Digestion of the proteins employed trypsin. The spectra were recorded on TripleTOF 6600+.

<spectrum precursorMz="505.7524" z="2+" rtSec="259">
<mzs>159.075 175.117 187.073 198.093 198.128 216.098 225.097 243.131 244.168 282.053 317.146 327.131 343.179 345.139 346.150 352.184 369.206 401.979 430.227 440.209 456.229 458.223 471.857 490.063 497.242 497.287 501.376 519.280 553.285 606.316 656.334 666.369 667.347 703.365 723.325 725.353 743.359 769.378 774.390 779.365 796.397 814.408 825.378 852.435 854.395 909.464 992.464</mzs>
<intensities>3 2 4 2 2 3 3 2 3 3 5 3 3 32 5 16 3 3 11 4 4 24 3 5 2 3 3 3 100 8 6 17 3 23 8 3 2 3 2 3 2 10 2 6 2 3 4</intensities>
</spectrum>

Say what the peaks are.
175.117 is y1 +R | 369.206 is y3 +HG | 456.229 is y4 +S | 553.285 is y5 +P | 666.369 is y6 +I | 852.435 is y8 +GE | 909.464 is y9 +G | 159.075 is b2 +TG | 216.098 is b3 +G | 345.139 is b4 +E | 458.223 is b5 +I | 779.365 is b8 +PSH | 327.131 is b4-18 | 440.209 is b5-18 | 317.146 is a4 | 430.227 is a5 | 497.242 is p-17^2+ | 187.073 is internal GE | 225.097 is internal SH

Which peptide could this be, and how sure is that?
TGGEIPSHGR
Match probability: 99%
Probably mixed in: ANNKEVSAPSSTPSK/3 at m/z 506.26, with 519.280 is y5 | 656.334 is b6 | 703.365 is y7 | 814.408 is b8